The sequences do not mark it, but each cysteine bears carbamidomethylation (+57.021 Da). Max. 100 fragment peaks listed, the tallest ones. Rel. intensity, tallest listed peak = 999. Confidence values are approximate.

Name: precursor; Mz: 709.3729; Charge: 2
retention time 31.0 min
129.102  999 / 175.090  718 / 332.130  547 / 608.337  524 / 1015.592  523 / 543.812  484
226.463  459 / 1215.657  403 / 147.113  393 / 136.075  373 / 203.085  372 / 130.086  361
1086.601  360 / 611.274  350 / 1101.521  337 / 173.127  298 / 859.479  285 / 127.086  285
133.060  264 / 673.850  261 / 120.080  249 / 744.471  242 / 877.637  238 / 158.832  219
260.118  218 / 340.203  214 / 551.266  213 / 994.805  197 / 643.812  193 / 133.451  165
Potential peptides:
- AMEAGVDKLADAVK, 99%
Modifications: none | Theoretical neutral mass: 1416.7283 Da | Precursor mass error: +2.1 ppm | Explained intensity: 65% | Bond coverage: 8 of 13 | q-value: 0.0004 | Order not shown by the fragments: G5-V6, K8-D11, A12-V13
Peak labels:
129.102: y1-18
175.090: a2
332.130: b3
608.337: y12(2+)
1015.592: y10
543.812: y11(2+)
1215.657: y12
147.113: y1
203.085: b2
130.086: y1-17
1086.601: y11
1101.521: b11
859.479: y8
673.850: y13(2+)
744.471: y7
551.266: b11(2+)

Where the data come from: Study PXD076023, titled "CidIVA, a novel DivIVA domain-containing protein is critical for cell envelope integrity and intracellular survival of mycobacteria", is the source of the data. Recorded for this sample: organism: Mycobacterium smegmatis; material: cell lysate immunoprecipitate; treatment: anti-FLAG pull-down; time: 12 h growth. Digestion enzyme: trypsin. The mass spectrometer used was orbitrap, with HCD as the fragmentation method.